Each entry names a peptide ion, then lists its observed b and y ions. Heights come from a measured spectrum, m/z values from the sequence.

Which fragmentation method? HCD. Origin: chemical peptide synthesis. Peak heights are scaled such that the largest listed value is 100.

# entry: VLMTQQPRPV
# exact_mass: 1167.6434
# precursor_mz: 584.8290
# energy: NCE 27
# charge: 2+
# | m/z | int | ion
1 | 956.498 | 100.0 | y8+
2 | 468.293 | 83.0 | y4+
3 | 213.160 | 75.0 | b2+
4 | 825.458 | 69.0 | y7+
5 | 724.410 | 35.0 | y6+
6 | 596.352 | 33.0 | y5+
7 | 478.753 | 29.0 | y8++
8 | 215.139 | 13.0 | y2+
9 | 526.289 | 11.0 | b9++
10 | 535.295 | 10.0 | y9++
11 | 344.200 | 9.0 | b3+
12 | 954.519 | 9.0 | b8+
13 | 445.248 | 8.0 | b4+
14 | 701.365 | 8.0 | b6+
15 | 413.233 | 7.0 | y7++
16 | 1069.582 | 7.0 | y9+
17 | 573.307 | 6.0 | b5+
18 | 371.240 | 5.0 | y3+
19 | 362.709 | 4.0 | y6++
20 | 477.763 | 2.0 | b8++

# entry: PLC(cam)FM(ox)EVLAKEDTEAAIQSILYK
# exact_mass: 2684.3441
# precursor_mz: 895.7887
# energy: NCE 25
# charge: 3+
# | m/z | int | ion
1 | 1238.111 | 100.0 | y21++
2 | 911.424 | 66.7 | b16++
3 | 935.556 | 66.7 | y8+
4 | 725.341 | 55.6 | b12++
5 | 864.519 | 55.6 | y7+
6 | 310.176 | 44.4 | y2+
7 | 751.435 | 44.4 | y6+
8 | 875.905 | 44.4 | b15++
9 | 1077.511 | 44.4 | b9+
10 | 211.144 | 33.3 | b2+
11 | 423.260 | 33.3 | y3+
12 | 667.828 | 33.3 | b11++
13 | 804.928 | 33.3 | y14++
14 | 893.390 | 33.3 | b7+
15 | 1158.096 | 33.3 | y20++
16 | 371.175 | 22.2 | b3+
17 | 623.376 | 22.2 | y5+
18 | 896.988 | 22.2 | y16++
19 | 946.522 | 22.2 | y17++
20 | 967.966 | 22.2 | b17++
21 | 1031.995 | 22.2 | b18++
22 | 1084.561 | 22.2 | y19++
23 | 1135.636 | 22.2 | y10+
24 | 1236.683 | 22.2 | y11+
25 | 1294.653 | 22.2 | y22++
26 | 1351.710 | 22.2 | y12+
27 | 1480.753 | 22.2 | y13+
28 | 147.113 | 11.1 | y1+
29 | 794.321 | 11.1 | b6+
30 | 1011.044 | 11.1 | y18++
31 | 1075.511 | 11.1 | b19++
32 | 1188.595 | 11.1 | b21++

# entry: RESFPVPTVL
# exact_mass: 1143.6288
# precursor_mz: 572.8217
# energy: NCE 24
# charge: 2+
# | m/z | int | ion
1 | 716.373 | 100.0 | b6+
2 | 429.271 | 42.0 | y4+
3 | 914.473 | 23.0 | b8+
4 | 231.170 | 10.0 | y2+
5 | 457.740 | 8.0 | b8++
6 | 1013.541 | 6.0 | b9+
7 | 407.216 | 4.0 | b7++
8 | 507.274 | 4.0 | b9++
9 | 520.251 | 4.0 | b4+
10 | 132.102 | 3.0 | y1+
11 | 309.156 | 3.0 | b5++
12 | 358.690 | 2.0 | b6++
13 | 625.392 | 2.0 | y6+

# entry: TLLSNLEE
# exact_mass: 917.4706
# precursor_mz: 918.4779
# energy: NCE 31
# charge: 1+
# | m/z | int | ion
1 | 215.139 | 100.0 | b2+
2 | 642.382 | 39.0 | b6+
3 | 529.298 | 22.0 | b5+
4 | 328.223 | 21.0 | b3+
5 | 277.103 | 13.0 | y2+

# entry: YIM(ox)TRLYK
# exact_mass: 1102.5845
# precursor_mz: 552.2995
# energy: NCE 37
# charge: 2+
# | m/z | int | ion
1 | 827.444 | 100.0 | y6+
2 | 680.409 | 56.5 | y5+
3 | 147.113 | 30.4 | y1+
4 | 277.155 | 30.4 | b2+
5 | 470.768 | 21.7 | y7++
6 | 940.528 | 19.6 | y7+
7 | 310.176 | 17.4 | y2+
8 | 794.423 | 15.2 | b6+
9 | 414.226 | 10.9 | y6++
10 | 579.361 | 10.9 | y4+
11 | 424.190 | 6.5 | b3+
12 | 957.486 | 6.5 | b7+
13 | 423.260 | 4.3 | y3+

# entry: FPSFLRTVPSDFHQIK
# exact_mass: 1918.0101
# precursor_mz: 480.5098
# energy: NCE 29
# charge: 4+
# | m/z | int | ion
1 | 591.321 | 100.0 | y15+++
2 | 336.695 | 57.0 | y5++
3 | 486.251 | 55.0 | y8++
4 | 558.970 | 53.0 | y14+++
5 | 837.952 | 40.0 | y14++
6 | 971.495 | 28.0 | y8+
7 | 525.314 | 20.0 | y4+
8 | 794.436 | 18.0 | y13++
9 | 147.113 | 15.0 | y1+
10 | 480.937 | 14.0 | y12+++
11 | 263.161 | 12.0 | y4++
12 | 624.325 | 12.0 | b11++
13 | 245.128 | 11.0 | b2+
14 | 672.383 | 11.0 | y5+
15 | 720.902 | 11.0 | y12++
16 | 874.442 | 11.0 | y7+
17 | 529.960 | 8.0 | y13+++
18 | 388.255 | 6.0 | y3+
19 | 664.359 | 6.0 | y11++
20 | 787.410 | 6.0 | y6+
21 | 586.309 | 5.0 | y10++
22 | 260.197 | 4.0 | y2+
23 | 1247.642 | 4.0 | b11+
24 | 443.242 | 3.0 | y11+++
25 | 766.388 | 3.0 | b13++
26 | 948.530 | 3.0 | b8+
27 | 332.160 | 2.0 | b3+
28 | 425.235 | 2.0 | b7++
29 | 474.769 | 2.0 | b8++
30 | 566.811 | 2.0 | b10++

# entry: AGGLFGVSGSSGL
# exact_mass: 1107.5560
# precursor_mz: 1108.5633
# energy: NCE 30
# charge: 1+
# | m/z | int | ion
1 | 503.261 | 100.0 | b6+
2 | 507.241 | 94.0 | y6+
3 | 602.330 | 72.0 | b7+
4 | 299.171 | 63.0 | b4+
5 | 663.331 | 40.0 | y8+
6 | 810.399 | 40.0 | y9+
7 | 446.240 | 35.0 | b5+
8 | 606.309 | 27.0 | y7+
9 | 689.362 | 27.0 | b8+
10 | 186.087 | 23.0 | b3+
11 | 746.383 | 20.0 | b9+
12 | 276.155 | 19.0 | y3+
13 | 363.187 | 17.0 | y4+
14 | 420.209 | 17.0 | y5+
15 | 189.123 | 12.0 | y2+
16 | 132.102 | 7.0 | y1+

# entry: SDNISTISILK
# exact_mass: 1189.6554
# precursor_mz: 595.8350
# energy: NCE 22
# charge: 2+
# | m/z | int | ion
1 | 761.477 | 100.0 | y7+
2 | 317.109 | 32.0 | b3+
3 | 430.193 | 25.0 | b4+
4 | 674.445 | 15.0 | y6+
5 | 874.561 | 13.0 | y8+
6 | 460.313 | 11.0 | y4+
7 | 988.604 | 11.0 | y9+
8 | 203.066 | 10.0 | b2+
9 | 494.806 | 8.0 | y9++
10 | 260.197 | 6.0 | y2+
11 | 573.397 | 6.0 | y5+
12 | 147.113 | 5.0 | y1+
13 | 517.225 | 4.0 | b5+
14 | 373.281 | 2.0 | y3+
15 | 731.357 | 2.0 | b7+
16 | 618.273 | 1.0 | b6+

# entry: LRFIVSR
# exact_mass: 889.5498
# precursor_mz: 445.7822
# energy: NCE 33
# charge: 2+
# | m/z | int | ion
1 | 621.372 | 100.0 | y5+
2 | 175.119 | 60.0 | y1+
3 | 530.345 | 30.0 | b4+
4 | 474.303 | 26.7 | y4+
5 | 629.413 | 26.7 | b5+
6 | 361.219 | 20.0 | y3+
7 | 270.192 | 16.7 | b2+
8 | 716.445 | 16.7 | b6+
9 | 389.240 | 10.0 | y6++
10 | 417.261 | 10.0 | b3+
11 | 262.151 | 6.7 | y2+

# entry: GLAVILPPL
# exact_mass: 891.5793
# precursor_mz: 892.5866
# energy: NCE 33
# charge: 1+
# | m/z | int | ion
1 | 326.207 | 100.0 | y3+
2 | 229.155 | 40.0 | y2+
3 | 341.218 | 38.0 | b4+
4 | 242.150 | 22.0 | b3+
5 | 454.302 | 15.0 | b5+
6 | 171.113 | 5.0 | b2+
7 | 439.292 | 2.0 | y4+